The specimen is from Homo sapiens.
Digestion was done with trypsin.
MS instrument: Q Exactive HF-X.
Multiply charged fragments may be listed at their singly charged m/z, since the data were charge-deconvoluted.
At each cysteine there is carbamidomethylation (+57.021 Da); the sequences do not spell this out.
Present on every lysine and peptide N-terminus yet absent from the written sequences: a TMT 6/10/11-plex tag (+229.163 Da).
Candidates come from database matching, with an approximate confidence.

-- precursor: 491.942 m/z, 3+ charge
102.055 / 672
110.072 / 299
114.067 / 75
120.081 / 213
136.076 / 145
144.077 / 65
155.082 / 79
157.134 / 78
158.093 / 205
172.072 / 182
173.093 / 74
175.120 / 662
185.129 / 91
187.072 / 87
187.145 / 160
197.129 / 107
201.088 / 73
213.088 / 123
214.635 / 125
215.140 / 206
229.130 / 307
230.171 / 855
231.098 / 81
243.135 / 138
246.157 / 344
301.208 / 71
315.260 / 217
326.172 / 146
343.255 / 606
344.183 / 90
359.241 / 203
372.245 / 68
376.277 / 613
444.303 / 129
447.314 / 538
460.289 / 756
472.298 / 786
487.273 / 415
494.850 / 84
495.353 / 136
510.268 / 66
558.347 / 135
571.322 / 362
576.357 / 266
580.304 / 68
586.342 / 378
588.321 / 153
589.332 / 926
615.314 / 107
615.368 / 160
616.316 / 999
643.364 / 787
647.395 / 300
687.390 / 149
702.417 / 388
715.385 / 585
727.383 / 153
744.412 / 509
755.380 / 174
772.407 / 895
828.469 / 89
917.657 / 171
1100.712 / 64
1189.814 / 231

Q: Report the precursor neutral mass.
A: Take the m/z, subtract 1.00728, multiply what remains by 3, and you get 1472.804 Da.

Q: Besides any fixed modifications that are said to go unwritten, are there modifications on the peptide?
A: Nope.

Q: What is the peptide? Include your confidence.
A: LENGEIETIAR (confidence 99%)

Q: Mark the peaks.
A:
* 589.332 = y5
* 772.407 = b5
* 230.171 = whole tag
* 643.364 = b4
* 472.298 = b2
* 460.289 = y4
* 102.055 = E immonium
* 175.120 = y1
* 343.255 = b1
* 744.412 = a5
* 702.417 = y6
* 586.342 = b3
* 571.322 = y5-H2O
* 246.157 = y2
* 229.130 = y2-NH3
* 315.260 = a1
* 215.140 = internal TI
* 158.093 = y1-NH3
* 359.241 = y3
* 172.072 = internal NG
* 755.380 = b5-NH3
* 615.368 = a4
* 187.145 = internal TI-CO
* 326.172 = internal IET-H2O
* 243.135 = internal EI
* 558.347 = a3
* 444.303 = a2
* 213.088 = internal ET-H2O
* 197.129 = internal TI-H2O
* 185.129 = internal IA
* 344.183 = internal IET
* 187.072 = internal GE
* 231.098 = internal ET
* 157.134 = internal IA-CO
* 144.077 = internal NG-CO

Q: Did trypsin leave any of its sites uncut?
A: Zero.

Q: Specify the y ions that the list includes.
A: y1, y2, y3, y4, y5 and y6.

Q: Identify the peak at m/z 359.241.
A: The peak at m/z 359.241 comes from y3, that is, the last 3 residues (IAR), charge 1+.